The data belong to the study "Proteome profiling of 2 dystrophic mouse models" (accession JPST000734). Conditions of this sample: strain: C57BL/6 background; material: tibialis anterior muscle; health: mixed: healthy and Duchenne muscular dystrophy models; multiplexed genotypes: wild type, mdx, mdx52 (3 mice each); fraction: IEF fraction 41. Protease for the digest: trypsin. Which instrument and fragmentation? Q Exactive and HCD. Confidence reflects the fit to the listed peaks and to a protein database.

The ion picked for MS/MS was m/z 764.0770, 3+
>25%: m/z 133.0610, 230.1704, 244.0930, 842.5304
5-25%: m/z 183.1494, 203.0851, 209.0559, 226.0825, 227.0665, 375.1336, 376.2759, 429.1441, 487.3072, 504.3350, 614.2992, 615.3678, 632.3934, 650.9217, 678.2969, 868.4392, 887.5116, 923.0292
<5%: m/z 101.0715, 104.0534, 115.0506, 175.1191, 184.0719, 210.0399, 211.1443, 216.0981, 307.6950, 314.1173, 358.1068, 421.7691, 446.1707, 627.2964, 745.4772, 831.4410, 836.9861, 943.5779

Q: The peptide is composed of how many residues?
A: The peptide has 16 residues.

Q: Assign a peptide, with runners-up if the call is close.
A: DQMAATEQDK(+229.16)TPLQQK(+229.16)
Match confidence: 0.99

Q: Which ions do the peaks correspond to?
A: 101.07 [imm. Q] | 104.05 [imm. M] | 183.15 [int PL-CO] | 203.09 [int MA] | 211.14 [int PL] | 216.10 [a2] | 226.08 [b2-H2O] | 227.07 [b2-NH3] | 230.17 [whole tag] | 244.09 [b2] | 358.11 [b3-NH3] | 375.13 [b3] | 376.28 [y1] | 421.77 [y5^2] | 429.14 [b4-NH3] | 446.17 [b4] | 487.31 [y2-NH3] | 504.34 [y2] | 615.37 [y3-NH3] | 632.39 [y3] | 650.92 [y7^2] | 745.48 [y4] | 836.99 [y10^2] | 842.53 [y5] | 887.51 [y11^2] | 923.03 [y12^2] | 943.58 [y6]

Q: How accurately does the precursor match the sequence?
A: The calculated value is m/z 764.0753, and the resulting error is +2.2 ppm.